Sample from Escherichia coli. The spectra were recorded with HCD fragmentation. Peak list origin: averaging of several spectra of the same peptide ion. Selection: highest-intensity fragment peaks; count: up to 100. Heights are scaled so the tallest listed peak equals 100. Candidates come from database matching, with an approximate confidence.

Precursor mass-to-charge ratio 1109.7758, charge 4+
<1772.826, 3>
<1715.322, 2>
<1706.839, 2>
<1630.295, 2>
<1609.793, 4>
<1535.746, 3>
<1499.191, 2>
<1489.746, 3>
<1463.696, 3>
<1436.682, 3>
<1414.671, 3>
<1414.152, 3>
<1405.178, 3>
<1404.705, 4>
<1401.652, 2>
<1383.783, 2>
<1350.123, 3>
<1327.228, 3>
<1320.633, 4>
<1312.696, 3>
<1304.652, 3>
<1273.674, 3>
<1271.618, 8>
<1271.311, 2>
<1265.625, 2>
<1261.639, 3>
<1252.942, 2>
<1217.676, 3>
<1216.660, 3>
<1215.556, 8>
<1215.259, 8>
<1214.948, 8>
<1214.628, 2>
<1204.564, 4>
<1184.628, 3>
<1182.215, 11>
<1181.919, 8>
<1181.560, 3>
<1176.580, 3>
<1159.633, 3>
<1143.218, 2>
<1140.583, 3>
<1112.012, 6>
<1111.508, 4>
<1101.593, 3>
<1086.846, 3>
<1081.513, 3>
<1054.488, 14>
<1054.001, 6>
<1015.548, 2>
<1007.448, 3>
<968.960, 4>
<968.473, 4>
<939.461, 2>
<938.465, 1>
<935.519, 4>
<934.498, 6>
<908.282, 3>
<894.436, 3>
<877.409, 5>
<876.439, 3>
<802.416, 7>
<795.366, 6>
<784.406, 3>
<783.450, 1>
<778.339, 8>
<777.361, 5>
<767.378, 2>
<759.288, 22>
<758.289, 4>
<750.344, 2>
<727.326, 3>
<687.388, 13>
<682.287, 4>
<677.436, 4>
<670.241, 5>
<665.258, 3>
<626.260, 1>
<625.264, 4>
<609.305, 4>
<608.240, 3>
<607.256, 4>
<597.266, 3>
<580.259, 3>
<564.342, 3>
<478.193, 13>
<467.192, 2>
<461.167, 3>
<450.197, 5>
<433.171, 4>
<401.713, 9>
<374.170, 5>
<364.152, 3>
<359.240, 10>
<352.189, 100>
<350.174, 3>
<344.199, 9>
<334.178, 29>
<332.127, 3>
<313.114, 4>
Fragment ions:
313.114 b3-H2O+
344.199 y6++
359.240 y3+
364.152 internal TDF
401.713 y7++
450.197 a4+
461.167 b4-NH3+
467.192 internal DFFG
478.193 b4+
597.266 a5+
607.256 b5-H2O+
608.240 b5-NH3+
625.264 b5+
626.260 b5+ iso1
665.258 b6-NH3+
682.287 b6+
687.388 y6+
767.378 a7+
777.361 b7-H2O+
778.339 b7-NH3+
784.406 y7-H2O+
795.366 b7+
802.416 y7+
876.439 b8-H2O+
877.409 b8-NH3+
894.436 b8+
968.960 y19++
1054.488 y21++
1111.508 y22++
1112.012 y22++ iso1
1143.218 y33+++
1181.560 y34+++
Proposed peptides:
  NTDFFGLVDGLNFAVQYQGKNGNPSGEGFTSGVTN(deam)N(deam)GRDALR	toss-up
  NTDFFGLVDGLNFAVQYQGKN(deam)GNPSGEGFTSGVTNN(deam)GRDALR	long shot
  NTDFFGLVDGLNFAVQYQGKNGN(deam)PSGEGFTSGVTNN(deam)GRDALR	long shot
Same sequence; the site is what is uncertain.
From protein: Outer membrane porin C (ompC, P06996) | Position in protein: 154-195 | Species: Escherichia coli